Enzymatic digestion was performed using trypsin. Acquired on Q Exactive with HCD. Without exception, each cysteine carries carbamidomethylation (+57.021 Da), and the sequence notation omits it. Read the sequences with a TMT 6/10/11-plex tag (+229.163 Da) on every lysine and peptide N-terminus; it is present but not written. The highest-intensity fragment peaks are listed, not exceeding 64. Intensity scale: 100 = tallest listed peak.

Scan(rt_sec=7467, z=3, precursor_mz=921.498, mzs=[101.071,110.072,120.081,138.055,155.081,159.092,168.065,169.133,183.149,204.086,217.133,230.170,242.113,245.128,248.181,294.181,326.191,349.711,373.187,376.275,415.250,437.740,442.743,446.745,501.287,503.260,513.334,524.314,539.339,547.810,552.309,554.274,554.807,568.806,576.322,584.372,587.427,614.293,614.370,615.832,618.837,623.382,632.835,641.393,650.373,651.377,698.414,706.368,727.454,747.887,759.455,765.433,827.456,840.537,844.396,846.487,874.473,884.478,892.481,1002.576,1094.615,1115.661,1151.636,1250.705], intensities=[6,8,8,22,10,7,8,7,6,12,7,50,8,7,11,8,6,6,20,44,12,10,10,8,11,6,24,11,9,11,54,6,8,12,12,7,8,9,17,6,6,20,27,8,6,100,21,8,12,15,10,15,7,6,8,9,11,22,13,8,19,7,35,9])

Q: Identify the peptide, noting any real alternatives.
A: GQHVPGSPFQFTVGPLGEGGAHK, probability 0.99

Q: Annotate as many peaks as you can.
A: {"b4": 651.377, "b3": 552.309, "intact tag": 230.170, "y1": 376.275, "y10": 1151.636, "b10^2": 632.835, "y2": 513.334, "y7": 884.478, "y5": 698.414, "internal PFQ": 373.187, "y4-H2O": 623.382, "y9": 1094.615, "b12-H2O^2": 747.887, "b7": 892.481, "b9^2": 568.806, "y10^2": 576.322, "b2": 415.250, "b7-H2O": 874.473, "y9^2": 547.810, "a3": 524.314, "internal PG": 155.081, "y7^2": 442.743, "b7-H2O^2": 437.740, "y11": 1250.705, "internal PGSPFQ": 614.293, "immonium H": 110.072, "y4": 641.393, "b7^2": 446.745, "internal PGS": 242.113, "immonium F": 120.081, "b11^2": 706.368, "y6": 827.456, "internal PF": 245.128, "y3": 584.372, "internal PF-CO": 217.133, "y5^2": 349.711, "b4^2": 326.191, "immonium Q": 101.071}

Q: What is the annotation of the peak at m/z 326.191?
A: The ion observed at m/z 326.191 is b4^2. It represents the first 4 residues (GQHV), charge 2+.

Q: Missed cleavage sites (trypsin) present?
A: None.

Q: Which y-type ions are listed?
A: y1, y2, y3, y4, y5, y6, y7, y9, y10 and y11.

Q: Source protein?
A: Filamin-A (Flna, Q8BTM8), residues 2218 to 2240 (other genes whose proteins hold it: 1).